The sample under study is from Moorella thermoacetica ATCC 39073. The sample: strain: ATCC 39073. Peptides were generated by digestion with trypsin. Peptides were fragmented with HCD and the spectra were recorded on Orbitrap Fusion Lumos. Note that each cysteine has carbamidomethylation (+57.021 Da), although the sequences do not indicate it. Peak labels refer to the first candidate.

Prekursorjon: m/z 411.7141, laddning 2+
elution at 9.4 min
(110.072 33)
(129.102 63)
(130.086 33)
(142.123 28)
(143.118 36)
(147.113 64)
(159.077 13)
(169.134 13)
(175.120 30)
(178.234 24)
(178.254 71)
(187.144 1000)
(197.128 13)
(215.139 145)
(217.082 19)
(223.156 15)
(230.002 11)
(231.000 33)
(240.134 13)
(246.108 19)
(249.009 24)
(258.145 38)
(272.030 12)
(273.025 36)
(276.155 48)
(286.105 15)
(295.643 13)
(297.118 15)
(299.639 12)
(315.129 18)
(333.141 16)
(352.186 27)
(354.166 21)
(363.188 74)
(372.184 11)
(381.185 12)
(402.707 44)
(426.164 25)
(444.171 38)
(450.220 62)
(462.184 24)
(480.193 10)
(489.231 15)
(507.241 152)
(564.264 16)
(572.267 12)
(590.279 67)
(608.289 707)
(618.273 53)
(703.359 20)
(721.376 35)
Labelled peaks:
- 129.102: y1-18
- 130.086: y1-17
- 147.113: y1
- 159.077: internal TG
- 187.144: a2
- 197.128: b2-18
- 215.139: b2
- 217.082: internal SE
- 246.108: internal TGS
- 258.145: y2-18
- 276.155: y2
- 295.643: y6-18^2+
- 333.141: internal TGSS
- 352.186: y7-18^2+
- 363.188: y3
- 402.707: precursor-18^2+
- 450.220: y4
- 489.231: y5-18
- 507.241: y5
- 590.279: y6-18
- 608.289: y6
- 703.359: y7-18
- 721.376: y7
Potential peptides:
- TLTGSSEK	very high
Elemental formula: C33H59N9O15
Theoretical neutral mass: 821.4131 Da
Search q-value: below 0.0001
Measured neutral mass: 821.414 Da
Order not fixed by the main ion series: none